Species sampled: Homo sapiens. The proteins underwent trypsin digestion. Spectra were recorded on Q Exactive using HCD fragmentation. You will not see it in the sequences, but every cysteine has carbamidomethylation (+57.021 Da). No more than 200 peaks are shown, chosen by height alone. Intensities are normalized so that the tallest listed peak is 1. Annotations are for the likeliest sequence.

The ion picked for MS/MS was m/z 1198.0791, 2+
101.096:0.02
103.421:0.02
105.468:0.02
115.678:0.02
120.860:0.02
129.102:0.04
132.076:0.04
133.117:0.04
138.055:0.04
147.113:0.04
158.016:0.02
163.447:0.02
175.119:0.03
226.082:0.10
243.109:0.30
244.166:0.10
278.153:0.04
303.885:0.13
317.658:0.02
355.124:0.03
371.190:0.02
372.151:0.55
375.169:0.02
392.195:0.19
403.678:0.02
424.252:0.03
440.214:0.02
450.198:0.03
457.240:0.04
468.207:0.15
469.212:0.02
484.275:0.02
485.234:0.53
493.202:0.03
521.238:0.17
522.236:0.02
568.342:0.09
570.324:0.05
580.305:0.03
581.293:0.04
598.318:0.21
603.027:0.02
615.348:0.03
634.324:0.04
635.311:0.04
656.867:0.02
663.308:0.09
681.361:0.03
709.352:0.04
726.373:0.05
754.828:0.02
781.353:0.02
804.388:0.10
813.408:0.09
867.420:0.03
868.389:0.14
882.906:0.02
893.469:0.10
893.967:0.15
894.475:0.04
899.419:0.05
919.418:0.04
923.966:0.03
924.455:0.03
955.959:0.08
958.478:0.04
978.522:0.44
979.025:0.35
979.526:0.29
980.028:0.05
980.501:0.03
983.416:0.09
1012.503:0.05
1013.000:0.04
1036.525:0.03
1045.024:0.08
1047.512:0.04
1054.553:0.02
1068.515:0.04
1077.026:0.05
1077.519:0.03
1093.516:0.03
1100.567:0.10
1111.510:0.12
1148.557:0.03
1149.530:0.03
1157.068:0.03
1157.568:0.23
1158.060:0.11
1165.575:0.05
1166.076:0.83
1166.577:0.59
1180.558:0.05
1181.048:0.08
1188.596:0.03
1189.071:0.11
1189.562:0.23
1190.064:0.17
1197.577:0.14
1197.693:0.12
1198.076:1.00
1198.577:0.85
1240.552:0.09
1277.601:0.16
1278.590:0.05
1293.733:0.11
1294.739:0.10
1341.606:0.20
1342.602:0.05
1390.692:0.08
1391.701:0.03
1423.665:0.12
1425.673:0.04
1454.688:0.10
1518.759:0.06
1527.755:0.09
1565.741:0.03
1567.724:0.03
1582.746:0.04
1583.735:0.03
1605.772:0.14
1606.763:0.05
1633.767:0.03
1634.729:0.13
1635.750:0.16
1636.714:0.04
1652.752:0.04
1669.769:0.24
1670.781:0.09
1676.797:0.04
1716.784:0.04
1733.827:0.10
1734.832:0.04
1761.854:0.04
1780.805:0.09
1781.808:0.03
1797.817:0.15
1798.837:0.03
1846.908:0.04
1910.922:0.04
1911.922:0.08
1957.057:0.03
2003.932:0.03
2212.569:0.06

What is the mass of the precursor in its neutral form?
First m/z − 1.00728, then × 2: 2394.144 Da.

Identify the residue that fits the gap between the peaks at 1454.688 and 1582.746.
Here the gap is 128.058, a match for glutamine (Q) with its residue mass of 128.059.

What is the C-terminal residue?
Lysine, K.

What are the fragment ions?
147.113 y1 | 278.153 y2 | 392.195 y3 | 521.238 y4 | 634.324 y5 | 781.353 y6 | 868.389 y7 | 983.416 y8 | 1111.510 y9 | 1240.552 y10 | 1341.606 y11 | 1454.688 y12 | 1582.746 y13 | 1669.769 y14 | 1797.817 y15 | 899.419 y15 2+ | 1910.922 y16 | 955.959 y16 2+ | 1012.503 y17 2+ | 1077.026 y18 2+ | 243.109 b2 | 372.151 b3 | 485.234 b4 | 598.318 b5 | 726.373 b6 | 813.408 b7 | 1054.553 b9 | 1527.755 b13 | 129.102 y1-H2O | 375.169 y3-NH3 | 804.388 y7-CH4SO | 919.418 y8-CH4SO | 1047.512 y9-CH4SO | 1277.601 y11-CH4SO | 1390.692 y12-CH4SO | 1605.772 y14-CH4SO | 1652.752 y14-NH3 | 1733.827 y15-CH4SO | 1780.805 y15-NH3 | 867.420 y15-CH4SO 2+ | 1846.908 y16-CH4SO | 923.966 y16-CH4SO 2+ | 980.501 y17-CH4SO 2+ | 1045.024 y18-CH4SO 2+ | 1068.515 y18-NH3 2+ | 226.082 b2-NH3 | 355.124 b3-NH3 | 468.207 b4-NH3 | 580.305 b5-H2O | 581.293 b5-NH3 | 709.352 b6-NH3 | 457.240 a4 | 570.324 a5 | 1166.076 p-CH4SO 2+ | 1189.071 p-H2O 2+ | 1189.562 p-NH3 2+ | 1198.076 p 2+ | 371.190 int(QEL) | 484.275 int(QELL) | 469.212 b4-NH3 isotope | 522.236 y4 isotope | 1013.000 y17 2+ isotope | 1077.519 y18 2+ isotope | 1166.577 p-CH4SO 2+ isotope | 1190.064 p-NH3 2+ isotope | 1198.577 p 2+ isotope | 1342.602 y11 isotope | 1391.701 y12-CH4SO isotope | 1606.763 y14-CH4SO isotope | 1670.781 y14 isotope | 1734.832 y15-CH4SO isotope | 1781.808 y15-NH3 isotope | 1911.922 y16 isotope

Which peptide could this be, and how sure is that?
NQELLQSQLTEKDSM[+15.9949]IENMK (high)

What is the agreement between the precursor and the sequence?
Against the calculated m/z of 1198.0776, the error is +1.2 ppm.

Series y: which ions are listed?
y1, y2, y3, y4, y5, y6, y7, y8, y9, y10, y11, y12, y13, y14, y15, y16, y17 and y18.

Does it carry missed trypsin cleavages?
1, C-terminal to K12.